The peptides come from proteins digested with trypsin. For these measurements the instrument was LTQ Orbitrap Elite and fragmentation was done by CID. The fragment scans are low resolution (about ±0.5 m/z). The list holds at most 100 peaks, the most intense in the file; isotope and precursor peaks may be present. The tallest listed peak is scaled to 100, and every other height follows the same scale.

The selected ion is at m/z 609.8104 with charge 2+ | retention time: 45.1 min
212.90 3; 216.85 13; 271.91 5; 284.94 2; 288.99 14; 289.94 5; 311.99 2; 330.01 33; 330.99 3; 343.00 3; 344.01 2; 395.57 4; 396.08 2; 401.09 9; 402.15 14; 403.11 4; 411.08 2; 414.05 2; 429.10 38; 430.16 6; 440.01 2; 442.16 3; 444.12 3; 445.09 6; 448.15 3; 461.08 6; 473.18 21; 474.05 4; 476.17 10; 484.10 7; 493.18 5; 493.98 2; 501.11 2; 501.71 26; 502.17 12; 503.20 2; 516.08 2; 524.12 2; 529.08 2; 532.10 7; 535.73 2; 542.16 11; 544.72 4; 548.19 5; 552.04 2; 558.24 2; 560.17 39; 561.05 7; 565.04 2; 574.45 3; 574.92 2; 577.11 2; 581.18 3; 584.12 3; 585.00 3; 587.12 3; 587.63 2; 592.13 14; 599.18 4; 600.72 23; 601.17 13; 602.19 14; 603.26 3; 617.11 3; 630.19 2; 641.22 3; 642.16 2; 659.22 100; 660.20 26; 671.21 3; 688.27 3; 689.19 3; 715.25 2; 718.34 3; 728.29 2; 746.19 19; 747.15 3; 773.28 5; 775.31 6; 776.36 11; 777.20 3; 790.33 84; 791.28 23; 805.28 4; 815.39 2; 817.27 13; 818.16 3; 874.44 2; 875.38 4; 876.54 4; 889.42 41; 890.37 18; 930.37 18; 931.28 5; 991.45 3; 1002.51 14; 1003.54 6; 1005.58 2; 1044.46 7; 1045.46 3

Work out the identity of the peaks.
288.99: y2 +NR | 402.15: y3 +L | 473.18: y4 +A | 602.19: y5 +E | 659.22: y6 +G | 790.33: y7 +M | 889.42: y8 +V | 1002.51: y9 +I | 501.71: y9++ | 216.85: b2 +SE | 330.01: b3 +I | 429.10: b4 +V | 560.17: b5 +M | 617.11: b6 +G | 746.19: b7 +E | 817.27: b8 +A | 930.37: b9 +L | 1044.46: b10 +N | 641.22: y6-H2O | 773.28: y7-NH3 | 311.99: b3-H2O | 411.08: b4-H2O | 542.16: b5-H2O | 599.18: b6-H2O | 728.29: b7-H2O | 401.09: a4 | 600.72: prec-H2O++ | 403.11: y3 isotope | 430.16: b4 isotope | 474.05: y4 isotope | 561.05: b5 isotope | 603.26: y5 isotope | 660.20: y6 isotope | 747.15: b7 isotope | 791.28: y7 isotope | 818.16: b8 isotope | 890.37: y8 isotope | 931.28: b9 isotope | 1003.54: y9 isotope | 1045.46: b10 isotope

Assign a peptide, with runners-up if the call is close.
SEIVMGEALNR
Est. probability: 99%
Could also be: none

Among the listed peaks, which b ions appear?
b2, b3, b4, b5, b6, b7, b8, b9 and b10.

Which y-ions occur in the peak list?
y2, y3, y4, y5, y6, y7, y8 and y9.